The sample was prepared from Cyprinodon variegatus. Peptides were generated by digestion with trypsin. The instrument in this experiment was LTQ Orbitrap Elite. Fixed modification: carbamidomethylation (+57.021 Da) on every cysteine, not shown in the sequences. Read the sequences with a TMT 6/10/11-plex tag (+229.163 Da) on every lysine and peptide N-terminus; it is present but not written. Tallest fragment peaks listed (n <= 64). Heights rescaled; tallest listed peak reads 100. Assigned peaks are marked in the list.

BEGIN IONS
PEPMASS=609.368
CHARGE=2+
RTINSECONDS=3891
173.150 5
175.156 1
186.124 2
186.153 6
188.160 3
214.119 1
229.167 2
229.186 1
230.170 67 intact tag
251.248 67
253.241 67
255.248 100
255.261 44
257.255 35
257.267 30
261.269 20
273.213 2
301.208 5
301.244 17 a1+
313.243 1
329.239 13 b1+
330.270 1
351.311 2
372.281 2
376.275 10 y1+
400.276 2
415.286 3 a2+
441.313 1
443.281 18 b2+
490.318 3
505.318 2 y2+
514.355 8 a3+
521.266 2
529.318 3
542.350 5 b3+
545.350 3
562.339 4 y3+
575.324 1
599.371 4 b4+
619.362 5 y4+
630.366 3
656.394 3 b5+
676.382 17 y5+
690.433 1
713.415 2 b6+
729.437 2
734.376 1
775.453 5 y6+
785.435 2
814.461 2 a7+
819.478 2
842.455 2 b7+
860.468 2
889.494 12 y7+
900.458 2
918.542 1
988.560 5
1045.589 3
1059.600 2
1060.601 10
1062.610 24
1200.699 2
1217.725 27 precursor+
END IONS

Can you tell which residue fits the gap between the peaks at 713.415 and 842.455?
The separation is 129.040, consistent with glutamate (E) at residue mass 129.043.

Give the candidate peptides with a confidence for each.
1. VNVGGGEK 99%

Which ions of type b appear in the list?
b1, b2, b3, b4, b5, b6 and b7.

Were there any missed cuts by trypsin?
Count: 0.

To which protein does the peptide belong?
Malate dehydrogenase (A0A3Q2D570), residues 217 to 224; it is shared, with other genes numbering 1.